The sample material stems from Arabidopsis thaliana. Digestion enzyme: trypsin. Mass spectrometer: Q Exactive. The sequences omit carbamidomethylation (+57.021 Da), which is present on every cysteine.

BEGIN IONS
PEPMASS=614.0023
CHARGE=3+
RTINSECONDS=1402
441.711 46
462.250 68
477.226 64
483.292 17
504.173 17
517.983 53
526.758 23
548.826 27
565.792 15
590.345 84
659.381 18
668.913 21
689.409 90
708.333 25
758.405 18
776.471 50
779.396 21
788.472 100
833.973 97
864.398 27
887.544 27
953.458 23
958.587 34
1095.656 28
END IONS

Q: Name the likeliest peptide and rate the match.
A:
- [Acetyl]-MDSQIKHAVVVKVMGR 99%

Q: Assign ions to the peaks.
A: 462.250 y4; 590.345 y5; 689.409 y6; 788.472 y7; 887.544 y8; 958.587 y9; 1095.656 y10; 668.913 y12(2+); 776.471 y14(2+); 833.973 y15(2+); 504.173 b4; 441.711 b7(2+); 953.458 b8; 477.226 b8(2+); 526.758 b9(2+); 864.398 b7-H2O

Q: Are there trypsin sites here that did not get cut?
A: Number missed: 2, directly after K6 and K12.

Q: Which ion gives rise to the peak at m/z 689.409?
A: The ion y6 gives the peak at m/z 689.409; it corresponds to the last 6 residues (VKVMGR), charge 1+.